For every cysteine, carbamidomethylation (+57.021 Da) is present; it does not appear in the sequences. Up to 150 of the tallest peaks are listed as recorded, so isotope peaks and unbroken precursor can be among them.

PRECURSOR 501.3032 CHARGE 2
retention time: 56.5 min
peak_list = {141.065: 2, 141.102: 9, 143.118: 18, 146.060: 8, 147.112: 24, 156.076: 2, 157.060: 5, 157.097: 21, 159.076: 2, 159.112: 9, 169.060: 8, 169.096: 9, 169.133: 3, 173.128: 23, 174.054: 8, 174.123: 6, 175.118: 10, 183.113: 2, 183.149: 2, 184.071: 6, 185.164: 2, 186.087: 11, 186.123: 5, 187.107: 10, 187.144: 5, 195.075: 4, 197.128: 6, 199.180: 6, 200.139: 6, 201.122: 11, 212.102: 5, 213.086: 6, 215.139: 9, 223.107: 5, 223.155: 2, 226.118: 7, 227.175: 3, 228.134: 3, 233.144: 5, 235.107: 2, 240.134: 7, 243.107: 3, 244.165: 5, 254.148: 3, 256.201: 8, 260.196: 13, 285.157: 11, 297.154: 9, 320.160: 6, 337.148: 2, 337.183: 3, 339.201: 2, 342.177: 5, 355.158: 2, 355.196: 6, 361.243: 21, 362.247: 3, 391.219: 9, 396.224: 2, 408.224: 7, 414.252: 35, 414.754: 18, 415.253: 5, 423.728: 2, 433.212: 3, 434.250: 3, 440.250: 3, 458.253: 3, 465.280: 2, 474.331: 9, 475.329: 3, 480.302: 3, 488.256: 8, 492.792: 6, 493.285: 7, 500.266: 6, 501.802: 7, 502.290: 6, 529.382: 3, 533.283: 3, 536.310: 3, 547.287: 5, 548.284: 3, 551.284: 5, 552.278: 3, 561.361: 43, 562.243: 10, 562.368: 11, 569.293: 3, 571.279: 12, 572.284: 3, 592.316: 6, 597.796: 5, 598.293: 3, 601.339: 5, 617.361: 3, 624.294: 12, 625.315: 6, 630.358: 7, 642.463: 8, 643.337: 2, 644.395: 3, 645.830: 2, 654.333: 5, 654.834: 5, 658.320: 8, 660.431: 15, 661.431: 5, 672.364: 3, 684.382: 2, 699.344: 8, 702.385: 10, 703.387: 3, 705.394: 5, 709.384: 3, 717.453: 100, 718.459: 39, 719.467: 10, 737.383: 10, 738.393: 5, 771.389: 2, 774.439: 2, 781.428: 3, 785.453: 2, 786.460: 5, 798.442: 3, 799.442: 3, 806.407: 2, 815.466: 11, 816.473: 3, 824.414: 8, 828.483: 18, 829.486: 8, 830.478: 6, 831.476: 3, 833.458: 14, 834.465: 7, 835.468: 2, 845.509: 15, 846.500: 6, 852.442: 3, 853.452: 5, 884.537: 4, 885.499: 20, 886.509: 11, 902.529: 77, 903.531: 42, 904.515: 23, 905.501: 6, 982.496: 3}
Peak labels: {"147.112": "y1", "157.097": "b2", "159.112": "int(VS-CO)", "169.096": "int(VS-H2O)", "173.128": "int(SL-CO)", "183.113": "int(SL-H2O)", "186.087": "int(GQ)", "187.107": "int(VS)", "187.144": "int(LT-CO)", "197.128": "int(LT-H2O)", "201.122": "int(SL)", "215.139": "int(LT)", "243.107": "int(GQG)", "260.196": "y2", "285.157": "b3", "342.177": "b4", "361.243": "y3", "362.247": "y3 13C", "414.252": "y8-H2O++", "414.754": "y8-H2O++ 13C", "415.253": "int(SLTL)", "474.331": "y4", "492.792": "p-NH3++", "561.361": "y5", "562.368": "y5 13C", "660.431": "y6", "661.431": "y6 13C", "717.453": "y7", "718.459": "y7 13C", "719.467": "y7 13C2", "828.483": "y8-NH3", "829.486": "y8-NH3 13C", "845.509": "y8", "884.537": "y9-H2O", "885.499": "y9-NH3", "886.509": "y9-NH3 13C", "902.529": "y9", "903.531": "y9 13C"}
ID: VGQGVSLTLK
Est. probability: 99%
Competing matches: none in contention
Formula: C44H80N12O14 | Calculated monoisotopic mass: 1000.5917 Da | Precursor mass error: +0.2 ppm | Intensity explained: 54% | Protein: Protein RRP5 homolog (PDCD11, Q14690) | Residues: 972-981 | Measured neutral mass: 1000.592 Da | Stretches of unproven order: none

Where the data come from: Sampled organism(s): Homo sapiens. Urea lysis, TCEP/iodoacetamide, Lys-C then trypsin digestion, C18 desalting, hSAX fractionation pooled into 4 fractions; nanoLC C18 50 cm, 220 min gradient, Q Exactive Top10 HCD, label-free quantification. Sample conditions: strain: NB4; material: cells; medium: RPMI-1640; method: label-free nanoLC-MS/MS, Q Exactive, Top10 HCD. Tandem mass spectra were obtained by HCD.